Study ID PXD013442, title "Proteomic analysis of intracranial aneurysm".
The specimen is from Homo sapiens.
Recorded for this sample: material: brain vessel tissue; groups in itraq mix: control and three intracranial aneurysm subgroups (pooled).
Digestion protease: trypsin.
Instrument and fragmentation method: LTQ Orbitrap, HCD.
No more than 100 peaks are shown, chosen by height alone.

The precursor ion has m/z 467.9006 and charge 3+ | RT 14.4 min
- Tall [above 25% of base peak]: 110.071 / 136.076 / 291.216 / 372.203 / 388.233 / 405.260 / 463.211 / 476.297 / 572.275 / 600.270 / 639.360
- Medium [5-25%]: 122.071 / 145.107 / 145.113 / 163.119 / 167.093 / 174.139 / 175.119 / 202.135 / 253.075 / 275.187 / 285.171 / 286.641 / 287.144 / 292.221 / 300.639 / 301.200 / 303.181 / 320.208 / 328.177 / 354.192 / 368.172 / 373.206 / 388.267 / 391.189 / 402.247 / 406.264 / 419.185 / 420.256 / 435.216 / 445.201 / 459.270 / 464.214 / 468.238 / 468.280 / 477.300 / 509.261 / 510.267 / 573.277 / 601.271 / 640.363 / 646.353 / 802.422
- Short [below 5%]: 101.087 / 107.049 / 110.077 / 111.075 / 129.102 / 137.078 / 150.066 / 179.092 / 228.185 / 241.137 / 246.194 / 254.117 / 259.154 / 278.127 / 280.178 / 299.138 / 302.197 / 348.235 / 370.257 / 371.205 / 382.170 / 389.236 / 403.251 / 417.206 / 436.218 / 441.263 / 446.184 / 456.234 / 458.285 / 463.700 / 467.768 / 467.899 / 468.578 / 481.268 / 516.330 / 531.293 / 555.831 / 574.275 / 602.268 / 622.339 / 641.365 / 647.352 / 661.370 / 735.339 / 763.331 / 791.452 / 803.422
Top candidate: [iTRAQ4plex]-GTC[Carbamidomethyl]HYYANK[iTRAQ4plex] 99%
Molecular formula: C56[13C]6H92N16[15N]2O17S | Calculated monoisotopic mass: 1400.6751 Da | Matched intensity: 65% | Backbone bonds with an ion: 8 of 8 | From protein: Collagen alpha-2(IV) chain (COL4A2, P08572) | Protein positions: 1663-1671 | Organism: Homo sapiens | Residues whose order the peaks leave open: none
What each peak is:
| m/z | ion |
|---|---|
| 476.297 | y3 |
| 110.071 | immonium H |
| 639.360 | y4 |
| 291.216 | y1 |
| 405.260 | y2 |
| 136.076 | immonium Y |
| 600.270 | b4 |
| 572.275 | a4 |
| 388.233 | y2-NH3 |
| 463.211 | b3 |
| 435.216 | a3 |
| 640.363 | y4 iso1 |
| 477.300 | y3 iso1 |
| 601.271 | b4 iso1 |
| 303.181 | b2 |
| 202.135 | b1 |
| 406.264 | y2 iso1 |
| 573.277 | a4 iso1 |
| 275.187 | a2 |
| 300.639 | b4²⁺ |
| 459.270 | y3-NH3 |
| 464.214 | b3 iso1 |
| 292.221 | y1 iso1 |
| 174.139 | a1 |
| 285.171 | b2-H2O |
| 802.422 | y5 |
| 445.201 | b3-H2O |
| 111.075 | immonium H iso1 |
| 389.236 | y2-NH3 iso1 |
| 622.339 | y4-NH3 |
| 467.899 | parent³⁺ |
| 382.170 | b5²⁺ |
| 641.365 | y4 iso2 |
| 763.331 | b5 |
| 137.078 | immonium Y iso1 |
| 458.285 | y3-H2O |
| 436.218 | a3 iso1 |
| 574.275 | a4 iso2 |
| 803.422 | y5 iso1 |
| 735.339 | a5 |
| 463.700 | b6²⁺ |